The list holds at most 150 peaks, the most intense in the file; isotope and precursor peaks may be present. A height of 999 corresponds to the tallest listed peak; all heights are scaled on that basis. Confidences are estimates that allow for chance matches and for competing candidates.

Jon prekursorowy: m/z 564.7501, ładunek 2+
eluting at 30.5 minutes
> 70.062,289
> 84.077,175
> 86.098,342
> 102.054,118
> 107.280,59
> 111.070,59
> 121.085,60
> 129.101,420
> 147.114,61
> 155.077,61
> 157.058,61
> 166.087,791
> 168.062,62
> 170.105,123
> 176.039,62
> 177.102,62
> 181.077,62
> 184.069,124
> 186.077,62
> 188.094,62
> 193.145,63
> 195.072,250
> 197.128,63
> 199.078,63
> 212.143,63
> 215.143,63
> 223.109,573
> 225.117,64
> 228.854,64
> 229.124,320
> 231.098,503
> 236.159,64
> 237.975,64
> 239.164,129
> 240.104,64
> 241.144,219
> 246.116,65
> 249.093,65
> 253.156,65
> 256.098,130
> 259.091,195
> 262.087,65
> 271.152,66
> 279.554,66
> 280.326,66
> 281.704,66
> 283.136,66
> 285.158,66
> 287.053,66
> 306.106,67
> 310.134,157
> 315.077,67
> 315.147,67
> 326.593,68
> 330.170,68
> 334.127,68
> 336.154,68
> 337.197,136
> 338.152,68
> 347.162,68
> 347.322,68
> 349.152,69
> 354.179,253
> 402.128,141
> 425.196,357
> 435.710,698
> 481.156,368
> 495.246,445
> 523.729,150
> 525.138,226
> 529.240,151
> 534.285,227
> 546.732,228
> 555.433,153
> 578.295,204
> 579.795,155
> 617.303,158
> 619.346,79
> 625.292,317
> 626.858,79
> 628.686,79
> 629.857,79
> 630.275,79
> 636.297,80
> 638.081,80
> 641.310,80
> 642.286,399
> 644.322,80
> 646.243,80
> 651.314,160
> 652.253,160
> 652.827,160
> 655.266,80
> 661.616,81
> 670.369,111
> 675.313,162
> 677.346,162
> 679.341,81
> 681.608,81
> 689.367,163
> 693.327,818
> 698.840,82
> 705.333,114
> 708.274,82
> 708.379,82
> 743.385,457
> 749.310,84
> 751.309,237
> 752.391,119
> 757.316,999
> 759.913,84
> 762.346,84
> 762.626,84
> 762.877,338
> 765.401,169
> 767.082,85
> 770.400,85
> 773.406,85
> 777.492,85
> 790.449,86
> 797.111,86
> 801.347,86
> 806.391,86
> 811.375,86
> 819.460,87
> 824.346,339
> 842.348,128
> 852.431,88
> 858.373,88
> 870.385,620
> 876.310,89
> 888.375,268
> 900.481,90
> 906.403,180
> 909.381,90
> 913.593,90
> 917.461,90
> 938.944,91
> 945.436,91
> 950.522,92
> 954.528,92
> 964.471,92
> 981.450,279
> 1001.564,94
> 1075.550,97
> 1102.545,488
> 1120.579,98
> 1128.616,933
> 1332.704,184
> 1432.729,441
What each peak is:
166.087 y1 +F
223.109 y2 +G
310.134 y3 +S
642.286 y6 +M(ox)KG
757.316 y7 +D
435.710 y8²⁺ +L
259.091 b2 +EE
762.346 b6
906.403 b8 +GS
349.152 y4-H2O
578.295 y6-CH4SO
693.327 y7-CH4SO
981.450 y9-H2O
801.347 b7-H2O
888.375 b8-H2O
102.054 a1
231.098 a2
86.098 imm. L/I
Proposed peptide: EELDM(ox)KGSGF (prob. 99%)
Modified residues: oxidation on M5 | Molecular formula: C47H73N11O19S | Mass error: +4.6 ppm | Backbone bonds with an ion: 7 of 9 | Taxon: Homo sapiens | Neutral mass: 1127.486 Da | Residues the ladder does not order: M5-K6

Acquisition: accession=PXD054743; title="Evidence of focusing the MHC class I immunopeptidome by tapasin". This sample is of Homo sapiens origin. The study asks whether the peptide-editing chaperone tapasin focuses the MHC class I peptide repertoire toward high-affinity ligands. MHC class I peptides were eluted from 721.220 cells engineered to express tapasin and one of three closely related allomorphs: HLA-B*44:02 (tapasin dependent), HLA-B*44:05 (tapasin independent) or HLA-B*44:05 W147A (tapasin dependent). The peptides of each line were fractionated into pools and analysed by mass spectrometry. Sample conditions: strain: LCL 721.220; material: B-lymphoblast cell line; genotype: HLA-B*44:05 with tapasin; extract: MHC class I immunoaffinity purified peptides, acid eluted; fraction: 4. These are peptides measured without any protease digest. Measured on TripleTOF 5600.